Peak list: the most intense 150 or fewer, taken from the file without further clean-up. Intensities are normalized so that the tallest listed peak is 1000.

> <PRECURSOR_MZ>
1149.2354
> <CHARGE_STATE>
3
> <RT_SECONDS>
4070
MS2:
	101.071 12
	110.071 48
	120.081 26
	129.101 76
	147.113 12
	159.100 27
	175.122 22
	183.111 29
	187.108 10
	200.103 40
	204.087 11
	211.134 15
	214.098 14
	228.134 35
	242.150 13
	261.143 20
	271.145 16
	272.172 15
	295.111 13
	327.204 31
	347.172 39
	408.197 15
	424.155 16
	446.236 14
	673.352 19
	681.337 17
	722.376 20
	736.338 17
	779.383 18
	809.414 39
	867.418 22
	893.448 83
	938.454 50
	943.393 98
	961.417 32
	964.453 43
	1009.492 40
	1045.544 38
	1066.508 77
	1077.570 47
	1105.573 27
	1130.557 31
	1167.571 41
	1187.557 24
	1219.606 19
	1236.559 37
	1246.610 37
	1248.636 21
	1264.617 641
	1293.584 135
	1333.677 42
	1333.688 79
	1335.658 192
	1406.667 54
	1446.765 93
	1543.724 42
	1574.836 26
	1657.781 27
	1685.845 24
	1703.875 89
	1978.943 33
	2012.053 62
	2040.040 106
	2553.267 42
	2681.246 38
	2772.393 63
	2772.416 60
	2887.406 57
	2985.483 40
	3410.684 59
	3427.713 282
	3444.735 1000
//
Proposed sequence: AQFLVDAGIRPVSIASYNHLGNNDGYNLSSPR 0.90
Chemical formula: C151H233N45O48
Calculated mass: 3444.7175 Da
Mass error: -9.6 ppm
Backbone bonds with an ion: 13 of 31
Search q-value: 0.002
Matched peaks:
101.07  imm. Q
110.07  imm. H
120.08  imm. F
175.12  y1
200.10  b2
272.17  y2
347.17  b3
446.24  y4
893.45  y8
1236.56  y11
1293.58  y12
1406.67  y13
1543.72  y14
1657.78  y15
2553.27  b24
2772.39  y26
2887.41  b27

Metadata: Protease used: trypsin.